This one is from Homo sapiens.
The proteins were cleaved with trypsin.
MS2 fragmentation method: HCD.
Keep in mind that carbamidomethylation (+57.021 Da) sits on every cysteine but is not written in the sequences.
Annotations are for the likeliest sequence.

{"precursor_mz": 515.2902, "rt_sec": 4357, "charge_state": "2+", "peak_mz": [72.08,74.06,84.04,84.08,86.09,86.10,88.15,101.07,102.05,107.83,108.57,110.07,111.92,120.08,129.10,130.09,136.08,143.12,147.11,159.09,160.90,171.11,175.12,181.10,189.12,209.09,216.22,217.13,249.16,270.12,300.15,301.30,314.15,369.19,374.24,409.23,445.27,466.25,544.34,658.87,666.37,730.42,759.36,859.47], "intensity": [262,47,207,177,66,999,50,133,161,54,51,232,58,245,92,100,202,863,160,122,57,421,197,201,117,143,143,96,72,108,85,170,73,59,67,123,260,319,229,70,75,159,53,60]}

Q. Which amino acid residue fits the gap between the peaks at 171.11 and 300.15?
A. gap=129.04; residue=glutamate (E); residue mass=129.04

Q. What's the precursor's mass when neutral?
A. 1028.566 Da, which is the difference m/z − 1.00728 multiplied by 2.

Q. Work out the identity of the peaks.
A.
147.11	y1 +K
374.24	y3 +NI
445.27	y4 +A
544.34	y5 +V
730.42	y6 +W
859.47	y7 +E
171.11	b2 +GL
300.15	b3 +E
129.10	y1-H2O
130.09	y1-NH3
143.12	a2
72.08	immonium V
84.04	immonium E-H2O
84.08	immonium K-NH3
86.10	immonium L/I
102.05	immonium E
159.09	immonium W

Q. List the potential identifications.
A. GLEWVANIK
Reliability: near certain